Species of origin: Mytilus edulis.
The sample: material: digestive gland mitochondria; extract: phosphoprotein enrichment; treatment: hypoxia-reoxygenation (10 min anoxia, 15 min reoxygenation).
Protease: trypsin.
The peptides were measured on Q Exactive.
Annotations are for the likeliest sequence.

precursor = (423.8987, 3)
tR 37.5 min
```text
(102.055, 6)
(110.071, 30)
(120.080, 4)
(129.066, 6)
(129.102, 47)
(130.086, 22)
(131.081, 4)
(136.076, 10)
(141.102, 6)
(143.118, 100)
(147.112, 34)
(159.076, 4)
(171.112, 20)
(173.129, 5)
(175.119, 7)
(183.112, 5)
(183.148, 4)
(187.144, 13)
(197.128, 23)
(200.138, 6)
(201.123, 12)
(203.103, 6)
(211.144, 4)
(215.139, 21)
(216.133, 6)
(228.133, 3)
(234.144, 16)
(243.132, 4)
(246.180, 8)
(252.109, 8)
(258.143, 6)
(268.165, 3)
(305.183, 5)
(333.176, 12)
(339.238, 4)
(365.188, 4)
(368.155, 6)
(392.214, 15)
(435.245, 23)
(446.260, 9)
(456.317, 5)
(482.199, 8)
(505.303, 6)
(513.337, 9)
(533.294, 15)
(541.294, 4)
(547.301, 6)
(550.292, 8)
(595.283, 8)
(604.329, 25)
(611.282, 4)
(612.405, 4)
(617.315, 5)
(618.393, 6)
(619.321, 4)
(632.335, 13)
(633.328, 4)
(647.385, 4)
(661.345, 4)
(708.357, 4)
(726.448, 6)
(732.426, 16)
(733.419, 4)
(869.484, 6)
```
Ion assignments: 102.055 [E immonium], 110.071 [H immonium], 129.102 [y1-H2O], 130.086 [y1-NH3], 131.081 [internal-SA-CO], 143.118 [a2], 147.112 [y1], 159.076 [internal-SA], 171.112 [b2], 173.129 [internal-VT-CO], 183.112 [internal-VT-H2O], 200.138 [internal-NL-CO], 201.123 [internal-VT], 216.133 [y2-H2O], 228.133 [internal-NL], 234.144 [y2], 252.109 [internal-HN], 305.183 [y3], 368.155 [internal-TEH], 392.214 [y4], 435.245 [y8++], 482.199 [internal-TEHN], 505.303 [y5], 541.294 [y10-H2O++], 550.292 [y10++], 732.426 [y7], 869.484 [y8]
Top candidate: AVTEHNLLSASK
P(correct): 0.99
PTMs: none | Error: +1.4 ppm | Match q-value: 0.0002 | Protein match: COP9 signalosome complex subunit 4 (MEDL_24758, A0A8S3RWI4) | Protein positions: 816-827 | Protein's organism: Mytilus edulis | Residues the ladder does not order: A1-V2, T3-E4, N6-L7